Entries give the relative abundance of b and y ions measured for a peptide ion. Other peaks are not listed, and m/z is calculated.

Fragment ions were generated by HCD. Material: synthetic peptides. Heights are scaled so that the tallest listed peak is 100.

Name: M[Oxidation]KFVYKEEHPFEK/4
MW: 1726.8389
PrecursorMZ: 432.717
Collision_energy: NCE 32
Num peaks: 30
147.113 22 y(1)
260.642 100 y(4)++
261.641 4 b(4)++
276.138 8 b(2)
276.155 11 y(2)
329.171 6 y(5)++
343.173 2 b(5)++
348.510 1 y(8)+++
393.693 2 y(6)++
402.865 3 y(9)+++
403.530 3 b(9)+++
423.224 48 y(3)
435.887 3 y(10)+++
458.214 5 y(7)++
471.741 1 b(7)++
484.910 7 y(11)+++
520.277 54 y(4)
522.274 41 b(4)
527.608 2 y(12)+++
536.263 9 b(8)++
603.793 11 y(9)++
604.792 12 b(9)++
653.327 4 y(10)++
657.336 5 y(5)
685.338 3 b(5)
726.862 2 y(11)++
786.378 12 y(6)
915.421 9 y(7)
1043.516 2 y(8)
1071.518 1 b(8)

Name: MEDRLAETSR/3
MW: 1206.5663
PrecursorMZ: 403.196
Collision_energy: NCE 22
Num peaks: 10
261.090 4 b(2)
358.673 2 b(6)++
363.199 5 y(3)
416.735 4 y(7)++
474.249 40 y(8)++
492.241 7 y(4)
538.770 100 y(9)++
563.278 3 y(5)
645.302 1 b(5)
716.340 2 b(6)

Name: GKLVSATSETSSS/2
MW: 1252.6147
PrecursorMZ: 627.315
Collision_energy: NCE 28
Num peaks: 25
106.050 25 y(1)
186.124 23 b(2)
193.082 100 y(2)
280.114 24 y(3)
299.208 13 b(3)
381.162 15 y(4)
398.276 34 b(4)
485.308 15 b(5)
487.761 8 b(10)++
510.204 5 y(5)
531.277 6 b(11)++
556.345 50 b(6)
574.793 10 b(12)++
597.236 10 y(6)
657.393 21 b(7)
698.284 26 y(7)
744.425 9 b(8)
769.321 6 y(8)
856.353 12 y(9)
873.468 33 b(9)
955.421 10 y(10)
974.515 50 b(10)
1061.547 66 b(11)
1068.505 4 y(11)
1148.579 13 b(12)

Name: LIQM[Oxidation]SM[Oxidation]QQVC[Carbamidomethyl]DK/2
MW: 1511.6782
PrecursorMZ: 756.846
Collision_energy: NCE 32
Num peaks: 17
147.113 17 y(1)
227.175 32 b(2)
262.140 26 y(2)
355.234 24 b(3)
422.170 100 y(3)
502.269 8 b(4)
521.239 44 y(4)
589.301 5 b(5)
643.762 15 y(10)++
649.297 19 y(5)
700.304 4 y(11)++
777.356 19 y(6)
924.391 13 y(7)
992.454 5 b(8)
1011.423 45 y(8)
1158.459 34 y(9)
1286.517 10 y(10)

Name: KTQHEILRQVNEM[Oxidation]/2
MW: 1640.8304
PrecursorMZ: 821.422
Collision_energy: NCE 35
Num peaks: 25
166.053 100 y(1)
230.150 23 b(2)
295.096 26 y(2)
358.208 29 b(3)
409.139 29 y(3)
495.267 71 b(4)
503.793 23 b(8)++
567.823 39 b(9)++
617.357 45 b(10)++
624.310 52 b(5)
642.822 26 y(10)++
674.378 97 b(11)++
706.851 10 y(11)++
737.394 45 b(6)
738.900 94 b(12)++
757.375 61 y(12)++
792.367 48 y(6)
850.478 19 b(7)
905.451 45 y(7)
1006.579 23 b(8)
1018.535 42 y(8)
1134.638 13 b(9)
1147.578 52 y(9)
1233.706 10 b(10)
1284.636 35 y(10)

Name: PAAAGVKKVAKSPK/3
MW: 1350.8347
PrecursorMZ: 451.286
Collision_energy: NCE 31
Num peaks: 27
147.113 10 y(1)
169.097 33 b(2)
240.134 14 b(3)
244.166 32 y(2)
311.171 6 b(4)
315.203 2 y(6)++
331.198 16 y(3)
362.229 9 b(8)++
368.193 11 b(5)
379.250 13 y(7)++
411.763 7 b(9)++
443.298 6 y(8)++
447.282 1 b(10)++
459.293 4 y(4)
467.261 8 b(6)
492.832 2 y(9)++
511.329 6 b(11)++
521.343 10 y(10)++
530.330 19 y(5)
554.846 8 b(12)++
556.861 21 y(11)++
592.380 76 y(12)++
595.356 3 b(7)
627.898 100 y(13)++
629.398 30 y(6)
757.493 15 y(7)
885.588 5 y(8)

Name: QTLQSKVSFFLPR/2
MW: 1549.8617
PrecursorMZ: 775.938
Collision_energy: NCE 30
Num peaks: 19
175.119 21 y(1)
230.114 29 b(2)
272.172 38 y(2)
343.198 25 b(3)
385.256 17 y(3)
471.256 8 b(4)
532.324 17 y(4)
540.814 8 y(9)++
604.843 12 y(10)++
661.385 33 y(11)++
679.393 17 y(5)
711.909 25 y(12)++
766.425 100 y(6)
785.452 8 b(7)
865.493 88 y(7)
993.588 42 y(8)
1080.620 92 y(9)
1208.679 46 y(10)
1321.763 25 y(11)

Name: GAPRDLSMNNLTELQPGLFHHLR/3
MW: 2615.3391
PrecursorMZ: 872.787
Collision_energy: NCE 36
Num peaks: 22
175.119 14 y(1)
226.119 9 b(3)
425.262 8 y(3)
488.777 14 y(8)++
497.247 6 b(5)
528.748 10 b(10)++
562.321 12 y(4)
585.290 6 b(11)++
709.389 10 y(5)
828.403 13 b(8)
879.495 10 y(7)
942.446 17 b(9)
960.499 5 y(16)++
976.548 100 y(8)
1056.489 23 b(10)
1104.606 16 y(9)
1169.573 12 b(11)
1217.690 14 y(10)
1346.733 7 y(11)
1399.663 12 b(13)
1447.781 9 y(12)
1512.748 6 b(14)

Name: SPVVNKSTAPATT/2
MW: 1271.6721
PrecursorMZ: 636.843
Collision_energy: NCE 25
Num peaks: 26
120.066 6 y(1)
185.092 18 b(2)
221.113 41 y(2)
284.160 35 b(3)
292.150 1 y(3)
383.229 23 b(4)
389.203 100 y(4)
442.745 2 b(9)++
460.240 10 y(5)
491.272 10 b(10)++
497.272 7 b(5)
526.790 22 b(11)++
544.801 2 y(11)++
577.314 51 b(12)++
593.327 9 y(12)++
625.367 5 b(6)
648.320 2 y(7)
712.399 2 b(7)
776.415 3 y(8)
813.446 5 b(8)
884.484 46 b(9)
890.458 16 y(9)
989.526 14 y(10)
1052.573 14 b(11)
1088.595 5 y(11)
1153.621 2 b(12)

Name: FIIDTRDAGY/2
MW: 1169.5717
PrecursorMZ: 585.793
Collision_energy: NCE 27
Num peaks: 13
182.081 6 y(1)
239.103 3 y(2)
261.160 29 b(2)
374.244 1 b(3)
455.717 4 y(8)++
581.268 2 y(5)
682.315 27 y(6)
797.342 35 y(7)
861.446 1 b(7)
910.427 100 y(8)
932.484 3 b(8)
989.505 4 b(9)
1023.511 5 y(9)